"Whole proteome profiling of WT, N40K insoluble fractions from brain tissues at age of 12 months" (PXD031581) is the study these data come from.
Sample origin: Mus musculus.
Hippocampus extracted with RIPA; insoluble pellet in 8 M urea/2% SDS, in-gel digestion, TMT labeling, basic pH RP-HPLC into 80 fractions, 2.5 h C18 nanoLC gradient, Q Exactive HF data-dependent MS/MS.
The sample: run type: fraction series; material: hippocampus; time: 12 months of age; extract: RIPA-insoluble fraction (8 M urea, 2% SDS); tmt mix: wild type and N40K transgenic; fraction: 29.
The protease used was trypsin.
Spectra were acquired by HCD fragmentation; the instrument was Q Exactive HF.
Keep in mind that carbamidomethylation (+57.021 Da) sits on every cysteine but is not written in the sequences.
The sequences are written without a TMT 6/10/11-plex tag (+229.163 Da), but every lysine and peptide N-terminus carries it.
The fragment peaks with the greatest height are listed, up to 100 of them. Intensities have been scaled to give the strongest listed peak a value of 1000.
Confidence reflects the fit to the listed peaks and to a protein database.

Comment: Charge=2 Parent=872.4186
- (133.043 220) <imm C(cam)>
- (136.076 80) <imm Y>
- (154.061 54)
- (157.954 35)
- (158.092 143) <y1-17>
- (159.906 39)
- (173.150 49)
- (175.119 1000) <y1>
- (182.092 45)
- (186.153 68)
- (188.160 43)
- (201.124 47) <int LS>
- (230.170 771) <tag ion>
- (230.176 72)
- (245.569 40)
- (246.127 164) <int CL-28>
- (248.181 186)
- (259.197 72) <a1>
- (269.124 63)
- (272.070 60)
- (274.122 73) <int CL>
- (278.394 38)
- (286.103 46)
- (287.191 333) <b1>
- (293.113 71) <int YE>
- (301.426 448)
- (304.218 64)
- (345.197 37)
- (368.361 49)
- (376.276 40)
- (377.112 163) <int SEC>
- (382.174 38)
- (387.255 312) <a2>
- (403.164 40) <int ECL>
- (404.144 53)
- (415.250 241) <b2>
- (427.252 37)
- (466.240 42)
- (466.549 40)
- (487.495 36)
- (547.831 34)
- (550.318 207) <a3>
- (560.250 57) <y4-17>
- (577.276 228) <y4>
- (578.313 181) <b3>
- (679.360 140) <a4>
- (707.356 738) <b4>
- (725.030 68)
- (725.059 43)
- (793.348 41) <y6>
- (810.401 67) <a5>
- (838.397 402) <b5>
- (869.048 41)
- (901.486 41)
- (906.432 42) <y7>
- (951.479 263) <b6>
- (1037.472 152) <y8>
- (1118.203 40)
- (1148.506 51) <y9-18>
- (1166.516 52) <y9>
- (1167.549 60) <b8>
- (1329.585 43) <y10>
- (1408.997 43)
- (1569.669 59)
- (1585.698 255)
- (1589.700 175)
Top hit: GQYEMLSECLER - 99%
PTMs: only the fixed ones
Precursor error: +3.2 ppm
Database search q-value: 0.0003
Source protein: Tetratricopeptide repeat protein 7B (Ttc7b, E9Q6P5)
Organism: Mus musculus
Neutral mass: 1742.823 Da
Order not fixed by the main ion series: S7-E8, C9-E11